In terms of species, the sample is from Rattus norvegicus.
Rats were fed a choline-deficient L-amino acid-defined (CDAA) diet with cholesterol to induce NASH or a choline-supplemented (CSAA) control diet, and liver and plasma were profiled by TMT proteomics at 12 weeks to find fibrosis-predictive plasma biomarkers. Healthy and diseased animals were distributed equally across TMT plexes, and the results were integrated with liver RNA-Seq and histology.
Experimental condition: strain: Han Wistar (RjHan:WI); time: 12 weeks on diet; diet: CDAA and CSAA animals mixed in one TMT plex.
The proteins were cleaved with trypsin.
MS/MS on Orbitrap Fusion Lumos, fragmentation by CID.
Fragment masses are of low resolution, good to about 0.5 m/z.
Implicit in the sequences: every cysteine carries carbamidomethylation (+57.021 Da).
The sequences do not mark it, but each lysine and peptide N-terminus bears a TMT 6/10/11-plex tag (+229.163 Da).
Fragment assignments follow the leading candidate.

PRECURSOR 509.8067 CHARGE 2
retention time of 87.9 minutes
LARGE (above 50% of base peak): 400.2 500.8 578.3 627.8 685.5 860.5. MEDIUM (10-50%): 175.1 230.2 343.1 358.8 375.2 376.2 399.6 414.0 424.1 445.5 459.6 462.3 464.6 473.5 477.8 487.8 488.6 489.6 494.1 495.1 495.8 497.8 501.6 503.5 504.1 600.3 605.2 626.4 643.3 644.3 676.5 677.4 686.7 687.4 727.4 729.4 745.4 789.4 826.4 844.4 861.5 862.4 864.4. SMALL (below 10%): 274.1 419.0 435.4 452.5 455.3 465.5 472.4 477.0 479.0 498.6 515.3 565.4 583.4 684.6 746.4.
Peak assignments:
175.1: y1
274.1: y2
343.1: b1
375.2: y3
500.8: precursor-18^2
504.1: y4
515.3: b3
605.2: y5
626.4: b4-18
644.3: b4
676.5: y6
727.4: b5-18
745.4: b5
746.4: b5+i
826.4: b6-18
844.4: b6
Putative IDs:
- LATETVR (99%)
PTMs: only the fixed ones
Theoretical neutral mass: 1017.6021 Da
Precursor mass error: -3.2 ppm
Cleavages seen: 6 of 6
From protein: T-complex protein 1 subunit delta (Cct4, Q7TPB1)
Protein positions: 521-527
Species: Rattus norvegicus
Observed mass: 1017.599 Da
Termini: one end was not made by the enzyme